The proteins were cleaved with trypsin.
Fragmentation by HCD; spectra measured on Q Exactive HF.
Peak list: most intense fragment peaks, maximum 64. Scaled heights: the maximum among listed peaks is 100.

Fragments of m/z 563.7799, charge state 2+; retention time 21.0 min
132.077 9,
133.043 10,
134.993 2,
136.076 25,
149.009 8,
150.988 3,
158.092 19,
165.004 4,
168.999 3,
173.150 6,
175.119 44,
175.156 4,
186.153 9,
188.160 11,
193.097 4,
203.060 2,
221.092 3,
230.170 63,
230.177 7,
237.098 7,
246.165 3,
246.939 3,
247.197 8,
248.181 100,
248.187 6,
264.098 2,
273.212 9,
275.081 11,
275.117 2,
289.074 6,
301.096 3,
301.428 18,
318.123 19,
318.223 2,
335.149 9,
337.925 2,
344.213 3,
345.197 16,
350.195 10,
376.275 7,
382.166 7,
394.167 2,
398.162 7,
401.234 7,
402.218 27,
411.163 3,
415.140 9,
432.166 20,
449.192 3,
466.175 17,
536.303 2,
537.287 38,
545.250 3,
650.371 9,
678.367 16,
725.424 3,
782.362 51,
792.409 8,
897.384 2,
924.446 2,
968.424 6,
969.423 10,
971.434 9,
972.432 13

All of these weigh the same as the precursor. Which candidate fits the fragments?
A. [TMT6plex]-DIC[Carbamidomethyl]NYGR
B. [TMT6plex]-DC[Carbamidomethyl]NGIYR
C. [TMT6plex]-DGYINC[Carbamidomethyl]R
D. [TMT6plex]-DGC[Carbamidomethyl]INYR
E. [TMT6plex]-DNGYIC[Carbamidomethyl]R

Candidate C. Per candidate, the matched b and y ions number 3 for A, 3 for B, 8 for C, 4 for D and 5 for E.

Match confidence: probable
Fragment matches: 133.043 immonium C(cam), 136.076 immonium Y, 158.092 y1-NH3, 175.119 y1, 230.170 intact tag, 318.123 y2-NH3, 335.149 y2, 345.197 b1, 402.218 b2, 432.166 y3-NH3, 449.192 y3, 537.287 a3, 545.250 y4-NH3, 650.371 a4, 678.367 b4, 782.362 y6, 792.409 b5